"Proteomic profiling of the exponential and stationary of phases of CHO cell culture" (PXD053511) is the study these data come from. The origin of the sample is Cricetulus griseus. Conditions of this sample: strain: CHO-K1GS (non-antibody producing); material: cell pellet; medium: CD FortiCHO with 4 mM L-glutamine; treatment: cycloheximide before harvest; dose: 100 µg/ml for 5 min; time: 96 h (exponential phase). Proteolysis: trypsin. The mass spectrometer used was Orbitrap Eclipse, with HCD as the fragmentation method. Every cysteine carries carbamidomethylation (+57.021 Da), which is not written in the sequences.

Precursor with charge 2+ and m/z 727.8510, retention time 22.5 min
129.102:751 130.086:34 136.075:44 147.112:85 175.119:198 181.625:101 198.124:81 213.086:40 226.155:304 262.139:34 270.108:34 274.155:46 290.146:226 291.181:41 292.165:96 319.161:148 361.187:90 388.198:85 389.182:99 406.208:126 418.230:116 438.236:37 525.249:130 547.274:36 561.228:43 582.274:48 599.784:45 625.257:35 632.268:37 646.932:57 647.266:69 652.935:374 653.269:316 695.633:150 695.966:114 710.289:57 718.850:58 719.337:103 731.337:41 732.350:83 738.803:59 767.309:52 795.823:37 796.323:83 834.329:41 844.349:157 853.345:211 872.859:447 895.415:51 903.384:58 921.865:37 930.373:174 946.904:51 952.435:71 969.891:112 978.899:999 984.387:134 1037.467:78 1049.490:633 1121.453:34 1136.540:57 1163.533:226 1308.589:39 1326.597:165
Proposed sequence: KYNPGYNAEVGDK
Conf.: 99%
Alternative assignments: none in contention
Formula: C64H95N17O22 | Calculated mass: 1453.6838 Da | Intensity explained: 40% | Source protein: NADH dehydrogenase [ubiquinone] 1 alpha subcomplex subunit 10, mitochondrial (I79_005285, G3H4S4) | Residues: 303-315 | Residues whose order the peaks leave open: N7-A8
Labelled peaks: 147.112 is y1; 262.139 is y2; 319.161 is y3; 418.230 is y4; 547.274 is y5; 732.350 is y7; 895.415 is y8; 952.435 is y9; 1049.490 is y10; 525.249 is y10^2+; 1163.533 is y11; 582.274 is y11^2+; 1326.597 is y12; 292.165 is b2; 406.208 is b3; 1037.467 is b9; 1136.540 is b10; 1308.589 is b12; 129.102 is y1-H2O; 130.086 is y1-NH3; 274.155 is b2-H2O; 388.198 is b3-H2O; 389.182 is b3-NH3; 718.850 is precursor-H2O^2+; 719.337 is precursor-NH3^2+; 632.268 is PGYNAE internal; 136.075 is Imm-Y